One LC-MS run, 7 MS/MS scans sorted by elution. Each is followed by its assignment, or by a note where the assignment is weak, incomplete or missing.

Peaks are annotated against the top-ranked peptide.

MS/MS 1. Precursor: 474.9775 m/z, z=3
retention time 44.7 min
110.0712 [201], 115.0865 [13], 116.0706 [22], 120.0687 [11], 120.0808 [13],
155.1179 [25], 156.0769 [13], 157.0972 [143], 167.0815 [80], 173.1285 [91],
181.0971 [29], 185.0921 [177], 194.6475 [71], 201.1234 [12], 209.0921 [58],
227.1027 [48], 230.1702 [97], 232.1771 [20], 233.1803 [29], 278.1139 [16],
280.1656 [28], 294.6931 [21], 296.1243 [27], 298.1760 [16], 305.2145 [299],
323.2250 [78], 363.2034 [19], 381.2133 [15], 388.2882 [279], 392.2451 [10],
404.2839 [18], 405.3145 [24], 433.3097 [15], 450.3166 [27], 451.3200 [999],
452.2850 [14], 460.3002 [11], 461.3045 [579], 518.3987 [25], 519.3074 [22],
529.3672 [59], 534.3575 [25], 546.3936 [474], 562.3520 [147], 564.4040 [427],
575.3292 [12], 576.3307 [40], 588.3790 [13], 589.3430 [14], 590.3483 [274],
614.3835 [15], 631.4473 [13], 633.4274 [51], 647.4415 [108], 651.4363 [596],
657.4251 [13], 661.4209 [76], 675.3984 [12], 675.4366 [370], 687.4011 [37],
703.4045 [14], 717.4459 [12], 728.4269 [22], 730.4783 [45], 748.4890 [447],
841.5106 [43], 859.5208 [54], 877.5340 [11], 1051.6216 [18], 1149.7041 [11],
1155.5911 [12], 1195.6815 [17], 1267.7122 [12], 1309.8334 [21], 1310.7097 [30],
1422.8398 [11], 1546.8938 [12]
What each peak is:
451.3200 y1
564.4040 y2
651.4363 y3
748.4890 y4
877.5340 y5
1309.8334 y6
546.3936 b2
675.4366 b3
859.5208 b5
433.3097 y1-H2O
633.4274 y3-H2O
730.4783 y4-H2O
529.3672 b2-NH3
657.4251 b3-H2O
841.5106 b5-H2O
518.3987 a2
647.4415 a3
157.0972 internal PS-CO
167.0815 internal PS-H2O
173.1285 internal SI-CO
185.0921 internal PS
201.1234 internal SI
209.0921 internal EP-H2O
227.1027 internal EP
280.1656 internal PSI-H2O
298.1760 internal PSI
534.3575 internal K[+304.2071]E-CO
562.3520 internal K[+304.2071]E
305.2145 tag ion
Proposed peptide: LK[+304.2071]EPSIK[+304.2071]
Confidence: favoured, 75%
Close rivals: LK[+304.2071]EPSLK[+304.2071] (outside chance, 25%)

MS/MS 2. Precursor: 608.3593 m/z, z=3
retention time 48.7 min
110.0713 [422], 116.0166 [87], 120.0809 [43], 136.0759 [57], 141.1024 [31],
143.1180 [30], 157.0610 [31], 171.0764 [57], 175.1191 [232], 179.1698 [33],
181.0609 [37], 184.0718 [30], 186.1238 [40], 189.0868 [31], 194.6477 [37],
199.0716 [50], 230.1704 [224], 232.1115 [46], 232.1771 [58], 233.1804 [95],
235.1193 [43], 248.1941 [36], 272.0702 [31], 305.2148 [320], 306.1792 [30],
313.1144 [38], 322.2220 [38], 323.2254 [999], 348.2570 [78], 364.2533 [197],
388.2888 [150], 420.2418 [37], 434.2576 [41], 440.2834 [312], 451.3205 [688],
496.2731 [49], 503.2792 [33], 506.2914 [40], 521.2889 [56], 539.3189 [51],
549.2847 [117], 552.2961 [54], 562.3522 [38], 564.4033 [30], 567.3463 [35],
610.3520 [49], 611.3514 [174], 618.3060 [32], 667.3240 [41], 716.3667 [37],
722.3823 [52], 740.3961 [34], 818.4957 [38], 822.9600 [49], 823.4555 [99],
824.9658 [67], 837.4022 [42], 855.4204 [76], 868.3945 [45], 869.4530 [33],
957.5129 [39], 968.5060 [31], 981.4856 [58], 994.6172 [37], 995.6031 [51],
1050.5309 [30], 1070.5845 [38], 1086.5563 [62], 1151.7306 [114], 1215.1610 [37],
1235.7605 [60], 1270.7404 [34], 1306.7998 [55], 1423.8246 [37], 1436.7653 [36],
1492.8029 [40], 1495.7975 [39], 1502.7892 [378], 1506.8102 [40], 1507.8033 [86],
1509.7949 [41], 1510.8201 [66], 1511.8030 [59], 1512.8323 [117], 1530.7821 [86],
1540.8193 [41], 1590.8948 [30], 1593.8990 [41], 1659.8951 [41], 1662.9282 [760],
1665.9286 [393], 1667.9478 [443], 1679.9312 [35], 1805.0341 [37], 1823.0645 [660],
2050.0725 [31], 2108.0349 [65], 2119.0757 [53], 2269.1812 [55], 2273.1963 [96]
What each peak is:
175.1191 y1
716.3667 y6
957.5129 y8
1086.5563 y9
994.6172 b3
1235.7605 b5
1306.7998 b6
1823.0645 precursor
305.2148 tag ion
Proposed peptide: [+304.2071]-K[+304.2071]EQLQALNDR
Confidence: favoured, 80%

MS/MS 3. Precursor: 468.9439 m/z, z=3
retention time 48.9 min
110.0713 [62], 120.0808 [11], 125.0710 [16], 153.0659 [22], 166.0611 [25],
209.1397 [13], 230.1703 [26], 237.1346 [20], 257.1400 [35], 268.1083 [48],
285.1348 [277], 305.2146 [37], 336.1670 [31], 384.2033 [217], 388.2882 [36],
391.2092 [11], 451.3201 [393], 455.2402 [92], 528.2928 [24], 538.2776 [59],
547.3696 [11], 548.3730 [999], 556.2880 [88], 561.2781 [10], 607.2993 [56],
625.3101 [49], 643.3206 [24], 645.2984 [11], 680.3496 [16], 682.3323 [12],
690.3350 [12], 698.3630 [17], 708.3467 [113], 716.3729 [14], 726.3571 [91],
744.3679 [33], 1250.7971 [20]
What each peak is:
451.3201 y1
548.3730 y2
285.1348 b2
384.2033 b3
455.2402 b4
556.2880 b5
643.3206 b6
744.3679 b7
538.2776 b5-H2O
625.3101 b6-H2O
726.3571 b7-H2O
257.1400 a2
528.2928 a5
716.3729 a7
209.1397 internal HV-CO
237.1346 internal HV
110.0713 immonium H
120.0808 immonium F
305.2146 tag ion
Proposed peptide: FHVATSTLPK[+304.2071]
Confidence: secure, 99%

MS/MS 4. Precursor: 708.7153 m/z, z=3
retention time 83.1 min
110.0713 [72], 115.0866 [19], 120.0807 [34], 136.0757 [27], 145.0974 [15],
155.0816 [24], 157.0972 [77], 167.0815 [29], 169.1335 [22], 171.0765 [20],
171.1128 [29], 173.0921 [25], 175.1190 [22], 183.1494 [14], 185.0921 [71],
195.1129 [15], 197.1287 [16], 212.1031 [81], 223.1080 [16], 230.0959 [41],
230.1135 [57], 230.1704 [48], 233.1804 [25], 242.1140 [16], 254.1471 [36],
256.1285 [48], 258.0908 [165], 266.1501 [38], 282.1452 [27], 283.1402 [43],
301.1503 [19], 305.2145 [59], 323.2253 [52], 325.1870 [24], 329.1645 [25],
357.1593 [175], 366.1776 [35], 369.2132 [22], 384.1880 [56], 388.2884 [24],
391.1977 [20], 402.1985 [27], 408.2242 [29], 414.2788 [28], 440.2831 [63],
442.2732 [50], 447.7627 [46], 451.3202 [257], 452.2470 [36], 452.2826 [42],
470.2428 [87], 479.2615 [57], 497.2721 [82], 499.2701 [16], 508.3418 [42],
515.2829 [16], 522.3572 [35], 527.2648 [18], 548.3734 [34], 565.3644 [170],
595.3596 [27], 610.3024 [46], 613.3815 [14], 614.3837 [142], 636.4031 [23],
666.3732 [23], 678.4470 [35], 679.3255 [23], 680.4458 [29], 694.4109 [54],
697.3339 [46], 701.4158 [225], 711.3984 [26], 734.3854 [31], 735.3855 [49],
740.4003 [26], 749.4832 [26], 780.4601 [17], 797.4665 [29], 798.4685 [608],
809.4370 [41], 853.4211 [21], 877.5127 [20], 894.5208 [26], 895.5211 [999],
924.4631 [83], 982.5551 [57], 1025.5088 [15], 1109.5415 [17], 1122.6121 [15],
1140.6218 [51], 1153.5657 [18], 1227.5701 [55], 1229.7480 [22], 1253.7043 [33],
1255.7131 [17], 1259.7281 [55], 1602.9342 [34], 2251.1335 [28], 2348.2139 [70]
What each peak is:
451.3202 y1
614.3837 y2
701.4158 y3
798.4685 y4
895.5211 y5
982.5551 y6
1140.6218 y8
1253.7043 y9
230.1135 b3
301.1503 b4
402.1985 b5
515.2829 b6
780.4601 y4-H2O
877.5127 y5-H2O
1122.6121 y8-H2O
212.1031 b3-H2O
283.1402 b4-H2O
384.1880 b5-H2O
497.2721 b6-H2O
853.4211 b9-H2O
145.0974 internal AT-CO
155.0816 internal AT-H2O
157.0972 internal SP-CO
167.0815 internal SP-H2O
171.1128 internal LG
173.0921 internal AT
185.0921 internal SP
195.1129 internal PP
230.0959 internal PC[+57.0215]-CO
258.0908 internal PC[+57.0215]
282.1452 internal SPP
357.1593 internal PC[+57.0215]V
470.2428 internal LPC[+57.0215]V
527.2648 internal PC[+57.0215]VLG
136.0757 immonium Y
305.2145 tag ion
Proposed peptide: GATATLPC[+57.0215]VLGTSPPSYK[+304.2071]
Confidence: secure, 99%

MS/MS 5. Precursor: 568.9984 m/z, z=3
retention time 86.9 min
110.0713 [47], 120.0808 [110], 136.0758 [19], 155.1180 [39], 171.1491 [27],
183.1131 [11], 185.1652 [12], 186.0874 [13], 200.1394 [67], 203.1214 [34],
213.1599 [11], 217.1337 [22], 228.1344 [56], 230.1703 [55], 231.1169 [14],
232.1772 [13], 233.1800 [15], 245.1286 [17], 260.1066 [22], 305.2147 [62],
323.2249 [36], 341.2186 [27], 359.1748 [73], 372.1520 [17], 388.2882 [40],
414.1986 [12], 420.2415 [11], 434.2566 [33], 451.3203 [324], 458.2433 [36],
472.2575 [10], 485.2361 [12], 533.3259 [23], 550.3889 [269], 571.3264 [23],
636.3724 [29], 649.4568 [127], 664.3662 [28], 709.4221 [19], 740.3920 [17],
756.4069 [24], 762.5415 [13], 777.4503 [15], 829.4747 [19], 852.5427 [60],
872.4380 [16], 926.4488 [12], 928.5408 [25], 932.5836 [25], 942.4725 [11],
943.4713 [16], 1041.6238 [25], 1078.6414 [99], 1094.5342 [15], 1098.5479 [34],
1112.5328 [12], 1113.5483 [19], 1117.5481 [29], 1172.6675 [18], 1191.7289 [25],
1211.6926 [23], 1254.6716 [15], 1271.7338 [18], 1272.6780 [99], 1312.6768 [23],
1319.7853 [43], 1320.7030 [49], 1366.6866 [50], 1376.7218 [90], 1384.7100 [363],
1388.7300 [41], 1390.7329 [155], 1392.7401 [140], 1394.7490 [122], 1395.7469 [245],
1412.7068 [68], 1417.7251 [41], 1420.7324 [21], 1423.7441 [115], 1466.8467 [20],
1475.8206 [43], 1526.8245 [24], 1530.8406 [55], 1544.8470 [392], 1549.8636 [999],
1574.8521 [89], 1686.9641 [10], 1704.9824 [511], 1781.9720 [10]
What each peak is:
451.3203 y1
829.4747 y5
928.5408 y6
1041.6238 y7
1172.6675 y8
1271.7338 y9
636.3724 y9 2+
434.2566 b1
533.3259 b2
664.3662 b3
777.4503 b4
1254.6716 b9
1704.9824 precursor
305.2147 tag ion
Proposed peptide: [+304.2071]-EVMIVGIGEK[+304.2071] with a sodium ion in place of a proton (+21.982 Da); the site is not settled
Confidence: uncertain, 40%

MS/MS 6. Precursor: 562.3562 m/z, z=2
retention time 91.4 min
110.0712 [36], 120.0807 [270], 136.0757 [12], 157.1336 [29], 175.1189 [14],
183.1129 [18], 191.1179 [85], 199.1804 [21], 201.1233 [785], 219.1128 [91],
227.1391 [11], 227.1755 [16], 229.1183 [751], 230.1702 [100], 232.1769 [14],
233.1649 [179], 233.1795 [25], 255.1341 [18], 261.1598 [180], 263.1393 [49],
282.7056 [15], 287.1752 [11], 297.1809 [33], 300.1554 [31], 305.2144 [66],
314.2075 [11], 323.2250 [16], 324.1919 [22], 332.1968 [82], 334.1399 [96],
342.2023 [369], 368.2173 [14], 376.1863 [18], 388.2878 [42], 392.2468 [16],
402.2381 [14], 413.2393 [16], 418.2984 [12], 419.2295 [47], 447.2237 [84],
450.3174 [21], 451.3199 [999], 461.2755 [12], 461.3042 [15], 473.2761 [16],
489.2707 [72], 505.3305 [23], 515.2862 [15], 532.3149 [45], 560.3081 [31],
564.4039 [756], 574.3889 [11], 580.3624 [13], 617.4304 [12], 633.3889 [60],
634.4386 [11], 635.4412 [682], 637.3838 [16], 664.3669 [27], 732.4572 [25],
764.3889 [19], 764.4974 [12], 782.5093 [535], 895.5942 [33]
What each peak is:
451.3199 y1
564.4039 y2
635.4412 y3
782.5093 y4
895.5942 y5
229.1183 b2
342.2023 b3
489.2707 b4
560.3081 b5
617.4304 y3-H2O
764.4974 y4-H2O
324.1919 b3-H2O
201.1233 a2
314.2075 a3
461.2755 a4
532.3149 a5
191.1179 internal FA-CO
199.1804 internal II-CO
219.1128 internal FA
227.1755 internal II
233.1649 internal IF-CO
261.1598 internal IF
332.1968 internal IFA
120.0807 immonium F
305.2144 tag ion
Proposed peptide: DIIFAIK[+304.2071]
Confidence: probable, 90%

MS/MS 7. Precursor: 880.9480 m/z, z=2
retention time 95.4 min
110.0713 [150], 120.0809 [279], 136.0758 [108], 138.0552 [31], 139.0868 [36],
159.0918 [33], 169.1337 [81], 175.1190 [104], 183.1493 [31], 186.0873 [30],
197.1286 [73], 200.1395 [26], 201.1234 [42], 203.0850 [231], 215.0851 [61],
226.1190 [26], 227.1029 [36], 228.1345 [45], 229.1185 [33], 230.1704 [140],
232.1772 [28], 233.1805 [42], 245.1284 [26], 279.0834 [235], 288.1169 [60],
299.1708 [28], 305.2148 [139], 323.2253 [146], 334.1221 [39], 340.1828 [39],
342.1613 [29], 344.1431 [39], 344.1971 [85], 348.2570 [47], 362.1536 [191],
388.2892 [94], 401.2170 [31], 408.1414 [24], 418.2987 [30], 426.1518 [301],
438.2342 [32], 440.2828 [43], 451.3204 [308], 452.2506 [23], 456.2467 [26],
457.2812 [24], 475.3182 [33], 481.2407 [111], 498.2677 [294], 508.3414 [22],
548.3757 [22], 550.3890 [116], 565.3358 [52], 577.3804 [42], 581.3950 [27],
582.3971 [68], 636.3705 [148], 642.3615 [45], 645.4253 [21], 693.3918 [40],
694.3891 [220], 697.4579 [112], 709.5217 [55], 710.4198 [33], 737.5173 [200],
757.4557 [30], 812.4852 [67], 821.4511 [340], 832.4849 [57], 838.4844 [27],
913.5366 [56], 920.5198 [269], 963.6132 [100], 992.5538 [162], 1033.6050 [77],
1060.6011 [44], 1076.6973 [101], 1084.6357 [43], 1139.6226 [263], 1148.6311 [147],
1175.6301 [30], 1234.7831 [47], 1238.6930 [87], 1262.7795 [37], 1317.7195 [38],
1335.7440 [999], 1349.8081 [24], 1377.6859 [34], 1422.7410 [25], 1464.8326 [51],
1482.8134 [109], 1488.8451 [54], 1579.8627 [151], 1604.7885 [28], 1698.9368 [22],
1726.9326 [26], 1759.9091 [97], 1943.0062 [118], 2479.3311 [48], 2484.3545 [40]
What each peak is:
175.1190 y1
401.2170 y3
498.2677 y4
694.3891 y6
992.5538 y9
1139.6226 y10
1238.6930 y11
1335.7440 y12
1482.8134 y13
279.0834 b2
426.1518 b3
481.2407 y4-NH3
215.0851 b2-CH4SO
362.1536 b3-CH4SO
408.1414 b3-H2O
299.1708 internal LGQ
344.1971 internal FPV
457.2812 internal PVFL
642.3615 internal PVFLGQ
120.0809 immonium F
Proposed peptide: M[+15.9949]MFPVFLGQPVPPER
Confidence: uncertain, 55%
Close rivals: MM[+15.9949]FPVFLGQPVPPER (uncertain, 40%)

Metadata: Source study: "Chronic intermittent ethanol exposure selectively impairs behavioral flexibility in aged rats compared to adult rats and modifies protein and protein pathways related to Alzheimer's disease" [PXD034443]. The biological source of the sample is Rattus norvegicus. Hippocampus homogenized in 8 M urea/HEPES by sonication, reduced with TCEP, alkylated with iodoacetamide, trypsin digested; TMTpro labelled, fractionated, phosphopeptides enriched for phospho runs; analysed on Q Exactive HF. Recorded for this sample: material: hippocampus; time: young adult (8 weeks old at start); tmt mix: ethanol gavage and water gavage rats; fraction: 5. Proteins were cut into peptides with trypsin. For these measurements the instrument was Q Exactive HF.